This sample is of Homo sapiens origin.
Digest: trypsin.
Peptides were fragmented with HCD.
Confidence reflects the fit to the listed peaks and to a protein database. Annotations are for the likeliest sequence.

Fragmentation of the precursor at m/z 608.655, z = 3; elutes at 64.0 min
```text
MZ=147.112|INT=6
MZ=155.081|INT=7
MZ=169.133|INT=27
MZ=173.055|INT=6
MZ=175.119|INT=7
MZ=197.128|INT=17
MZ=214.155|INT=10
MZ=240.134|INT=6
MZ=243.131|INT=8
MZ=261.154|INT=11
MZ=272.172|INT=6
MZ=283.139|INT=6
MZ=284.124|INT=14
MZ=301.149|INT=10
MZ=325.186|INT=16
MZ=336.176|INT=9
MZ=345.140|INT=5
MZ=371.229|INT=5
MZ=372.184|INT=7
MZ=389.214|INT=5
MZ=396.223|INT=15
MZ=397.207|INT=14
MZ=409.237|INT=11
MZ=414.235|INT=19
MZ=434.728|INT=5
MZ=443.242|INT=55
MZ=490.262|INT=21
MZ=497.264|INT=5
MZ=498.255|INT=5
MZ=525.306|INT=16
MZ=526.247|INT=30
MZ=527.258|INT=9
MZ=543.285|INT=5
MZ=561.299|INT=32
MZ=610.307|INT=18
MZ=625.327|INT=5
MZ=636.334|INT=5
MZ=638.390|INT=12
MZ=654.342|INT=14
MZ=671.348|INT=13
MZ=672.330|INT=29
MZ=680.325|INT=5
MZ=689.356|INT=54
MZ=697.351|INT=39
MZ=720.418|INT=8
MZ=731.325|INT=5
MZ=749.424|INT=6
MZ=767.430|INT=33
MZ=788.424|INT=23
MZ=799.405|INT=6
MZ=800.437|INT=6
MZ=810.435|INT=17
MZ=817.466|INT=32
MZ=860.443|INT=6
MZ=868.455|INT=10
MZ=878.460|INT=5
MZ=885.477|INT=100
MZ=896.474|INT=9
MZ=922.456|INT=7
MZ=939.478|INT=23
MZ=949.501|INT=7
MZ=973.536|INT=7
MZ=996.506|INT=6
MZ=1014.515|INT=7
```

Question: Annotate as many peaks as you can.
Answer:
y1 +K: 147.112
y2 +N: 261.154
y3 +Q: 389.214
y4 +T: 490.262
y5 +A: 561.299
y6 +Q: 689.356
y7 +V: 788.424
y8 +P: 885.477
y8++: 443.242
y9 +E: 1014.515
b1 +(carb)-E: 173.055
b2 +K: 301.149
b3 +L: 414.235
b6 +PGE: 697.351
b7 +L: 810.435
b8 +E: 939.478
y3-NH3: 372.184
y5-H2O: 543.285
y6-H2O: 671.348
y6-NH3: 672.330
y6-H2O++: 336.176
y8-NH3: 868.455
y8-NH3++: 434.728
y9-H2O: 996.506
b2-H2O: 283.139
b2-NH3: 284.124
b3-H2O: 396.223
b3-NH3: 397.207
b6-NH3: 680.325
b8-NH3: 922.456
internal-PG: 155.081
internal-PV-CO: 169.133
internal-PV: 197.128
internal-EL: 243.131
internal-PVQ: 325.186
internal-PGELE: 526.247
internal-PVQATQ: 625.327

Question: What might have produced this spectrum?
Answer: (carb)-EKLPGELEPVQATQNK
Probability correct: 0.99